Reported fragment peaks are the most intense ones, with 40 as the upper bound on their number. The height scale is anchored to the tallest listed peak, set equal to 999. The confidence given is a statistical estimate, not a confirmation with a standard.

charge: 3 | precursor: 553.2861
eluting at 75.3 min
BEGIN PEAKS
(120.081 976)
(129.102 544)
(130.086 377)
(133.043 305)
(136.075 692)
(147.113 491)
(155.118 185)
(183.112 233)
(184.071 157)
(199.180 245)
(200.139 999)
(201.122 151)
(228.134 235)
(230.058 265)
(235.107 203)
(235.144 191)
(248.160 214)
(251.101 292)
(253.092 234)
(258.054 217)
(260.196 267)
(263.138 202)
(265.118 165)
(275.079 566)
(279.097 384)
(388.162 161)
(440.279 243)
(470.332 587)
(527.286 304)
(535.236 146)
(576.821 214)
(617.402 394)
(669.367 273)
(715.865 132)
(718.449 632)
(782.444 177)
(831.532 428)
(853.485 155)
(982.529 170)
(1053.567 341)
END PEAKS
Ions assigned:
147.113 y1 +K
248.160 y2 +T
669.367 y6
782.444 y7 +I
853.485 y8 +A
982.529 y9 +E
1053.567 y10 +A
527.286 y10++
576.821 y11++ +V
715.865 y13++ +DY
228.134 b2 +NL
129.102 y1-H2O
130.086 y1-NH3
201.122 y4-NH3++
200.139 a2
136.075 Imm-Y
Best candidate: NLDYVAEAIHNAVTK
Confidence: 90%
Chemical formula: C73H116N20O24; Calculated monoisotopic mass: 1656.8471 Da; Cleavages seen: 9 of 14; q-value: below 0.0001; Source protein: Aspartate aminotransferase (100120655, A0A7M7HB28); Position in protein: 390-404; Species: Nasonia vitripennis; Precursor neutral mass: 1656.836 Da

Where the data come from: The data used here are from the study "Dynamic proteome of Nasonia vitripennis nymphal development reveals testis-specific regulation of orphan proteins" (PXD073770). The biological source of the sample is Nasonia vitripennis. Proteolysis: trypsin. Acquisition instrument: Q Exactive HF.